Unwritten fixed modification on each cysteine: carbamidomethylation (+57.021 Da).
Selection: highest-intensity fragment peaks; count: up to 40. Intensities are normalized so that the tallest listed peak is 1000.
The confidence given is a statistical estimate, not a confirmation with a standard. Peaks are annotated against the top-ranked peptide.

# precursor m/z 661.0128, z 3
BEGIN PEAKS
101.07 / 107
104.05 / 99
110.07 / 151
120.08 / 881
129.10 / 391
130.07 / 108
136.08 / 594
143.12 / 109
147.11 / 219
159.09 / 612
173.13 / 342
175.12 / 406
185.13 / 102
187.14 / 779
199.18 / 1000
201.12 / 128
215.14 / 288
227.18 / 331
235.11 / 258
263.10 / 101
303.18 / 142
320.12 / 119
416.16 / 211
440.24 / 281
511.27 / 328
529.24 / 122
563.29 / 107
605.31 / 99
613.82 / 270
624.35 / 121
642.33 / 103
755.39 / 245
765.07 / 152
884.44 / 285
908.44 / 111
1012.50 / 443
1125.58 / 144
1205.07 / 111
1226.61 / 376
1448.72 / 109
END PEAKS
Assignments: 175.12 y1 +R; 303.18 y3 +GA; 440.24 y4 +H; 511.27 y5 +A; 624.35 y6 +L; 755.39 y7 +M; 884.44 y8 +E; 1012.50 y9 +Q; 1125.58 y10 +I; 563.29 y10++; 1226.61 y11 +T; 613.82 y11++; 227.18 b2 +IL; 642.33 b5 +DNW; 605.31 y11-NH3++; 199.18 a2; 185.13 int LA; 187.14 int IT-CO; 215.14 int IT; 529.24 int LDNW; 101.07 Imm-Q; 104.05 Imm-M; 110.07 Imm-H; 159.09 Imm-W
Proposed sequence: ILDNWITIQEMLAHGAR (prob. 0.99)
PTMs: none
Formula: C88H141N25O25S
Monoisotopic mass: 1980.0251 Da
Precursor error: -4.3 ppm
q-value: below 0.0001
Taxon: Mus musculus
Stretches of unproven order: D3-W5, G15-A16

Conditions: Material from Mus musculus was analysed. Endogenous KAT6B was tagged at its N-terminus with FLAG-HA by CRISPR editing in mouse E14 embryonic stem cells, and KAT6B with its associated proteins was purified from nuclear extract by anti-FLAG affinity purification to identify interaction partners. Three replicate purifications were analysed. Recorded for this sample: strain: E14 embryonic stem cells; material: nuclear extract; genotype: endogenous N-terminal FLAG-HA-tagged Kat6b; treatment: FLAG affinity purification, bait KAT6B; extract: anti-FLAG pull-down eluate, in-gel trypsin digest. Digested with trypsin. How were the spectra acquired? On Orbitrap Fusion Lumos, using HCD.